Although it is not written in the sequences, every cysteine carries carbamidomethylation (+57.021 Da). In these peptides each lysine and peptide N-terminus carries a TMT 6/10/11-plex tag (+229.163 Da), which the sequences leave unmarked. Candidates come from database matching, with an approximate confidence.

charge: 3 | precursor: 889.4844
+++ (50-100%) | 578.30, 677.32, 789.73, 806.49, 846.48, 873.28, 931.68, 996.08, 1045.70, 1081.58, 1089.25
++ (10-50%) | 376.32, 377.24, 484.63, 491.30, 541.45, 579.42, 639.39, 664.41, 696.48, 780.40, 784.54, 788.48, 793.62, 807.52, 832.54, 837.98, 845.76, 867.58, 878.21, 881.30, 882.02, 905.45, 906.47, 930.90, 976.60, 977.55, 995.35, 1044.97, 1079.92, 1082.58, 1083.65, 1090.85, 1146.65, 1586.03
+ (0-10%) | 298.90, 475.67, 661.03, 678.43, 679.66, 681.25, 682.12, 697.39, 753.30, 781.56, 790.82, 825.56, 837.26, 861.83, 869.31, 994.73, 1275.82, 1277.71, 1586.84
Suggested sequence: WAHESQIPVNWLAVEVSDK
Confidence in the match: secure, 99%
Mods: only the fixed ones
Molecular formula: C117[13C]8H190N28[15N]2O34
Explained intensity: 56%
Cleavages seen: 14 of 18
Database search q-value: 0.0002
Source protein: Proteasome subunit alpha type (PAPYR_5725, A0ABQ8UI99)
Protein positions: 92-110
Order not shown by the fragments: W1-A2, H3-E4, S5-Q6, P8-V9
Ion assignments: 376.32 = y_1; 491.30 = y_2; 578.30 = y_3; 677.32 = y_4; 806.49 = y_5; 905.45 = y_6; 976.60 = y_7; 1275.82 = y_9; 793.62 = y_12++; 1090.85 = y_17++; 753.30 = b_4; 484.63 = b_6++; 1081.58 = b_7; 541.45 = b_7++; 1277.71 = b_9; 639.39 = b_9++; 696.48 = b_10++; 789.73 = b_11++; 845.76 = b_12++; 881.30 = b_13++; 930.90 = b_14++; 995.35 = b_15++; 1044.97 = b_16++; 788.48 = y_5-H2O; 784.54 = y_12-H2O++; 780.40 = b_11-H2O++; 579.42 = y_3 isotope; 678.43 = y_4 isotope; 807.52 = y_5 isotope; 906.47 = y_6 isotope; 977.55 = y_7 isotope; 1082.58 = b_7 isotope

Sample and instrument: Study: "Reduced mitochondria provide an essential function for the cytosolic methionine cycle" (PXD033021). The biological material was derived from Paratrimastix pyriformis. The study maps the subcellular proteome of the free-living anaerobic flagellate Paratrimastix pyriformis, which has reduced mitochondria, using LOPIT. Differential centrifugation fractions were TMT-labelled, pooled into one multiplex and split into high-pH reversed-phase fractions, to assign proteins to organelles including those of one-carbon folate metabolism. Sample details: material: cells; tmt channels: differential centrifugation subcellular fractions (LOPIT). Digestion was done with trypsin. Instrument = Orbitrap Fusion; fragmentation = CID. Fragment masses are of low resolution, good to about 0.5 m/z.